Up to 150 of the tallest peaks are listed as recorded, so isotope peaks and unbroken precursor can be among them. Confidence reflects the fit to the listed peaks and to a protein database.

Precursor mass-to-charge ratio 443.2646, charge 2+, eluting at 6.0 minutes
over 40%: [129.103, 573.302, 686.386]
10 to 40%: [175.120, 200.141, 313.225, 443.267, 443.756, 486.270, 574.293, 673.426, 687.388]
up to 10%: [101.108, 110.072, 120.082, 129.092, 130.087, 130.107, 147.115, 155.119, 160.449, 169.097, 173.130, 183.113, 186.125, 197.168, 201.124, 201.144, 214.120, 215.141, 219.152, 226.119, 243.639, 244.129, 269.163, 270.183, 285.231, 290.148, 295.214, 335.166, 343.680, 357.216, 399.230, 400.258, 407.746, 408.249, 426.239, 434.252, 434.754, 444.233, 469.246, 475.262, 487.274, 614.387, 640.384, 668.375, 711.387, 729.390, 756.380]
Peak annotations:
175.120	y1 +R
290.148	y2 +D
486.270	y4 +PV
243.639	y4++
573.302	y5 +S
686.386	y6 +I
407.746	y7++ +K
200.141	b2 +AK
313.225	b3 +I
400.258	b4 +S
469.246	y4-NH3
668.375	y6-H2O
399.230	y7-NH3++
183.113	b2-NH3
295.214	b3-H2O
285.231	a3
443.267	precursor++
173.130	internal-IS-CO
201.124	internal-IS
101.108	K immonium
201.144	b2 iso1
408.249	y7++ iso1
487.274	y4 iso1
687.388	y6 iso1
Sequence: AKISPVDR - very strong
PTMs: none
Formula: C38H68N12O12
Theoretical neutral mass: 884.5080 Da
Precursor error: +7.5 ppm
Share of listed intensity explained: 62%
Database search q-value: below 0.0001
Source protein: DNA mismatch repair protein MutS (mutS, A0A8S0WGJ1)
Residues the ladder does not order: P5-V6

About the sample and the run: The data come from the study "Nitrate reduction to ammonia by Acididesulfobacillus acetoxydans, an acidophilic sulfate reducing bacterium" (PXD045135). organism=Acididesulfobacillus acetoxydans. The sample: strain: DSM 29876; material: cells; medium: anoxic basal medium with glycerol and yeast extract; time: mid-exponential phase; treatment: nitrate as electron acceptor (20 mM nitrate). Proteins were subjected to digestion with trypsin. Mass spectrometer Orbitrap Exploris 480, fragmentation HCD.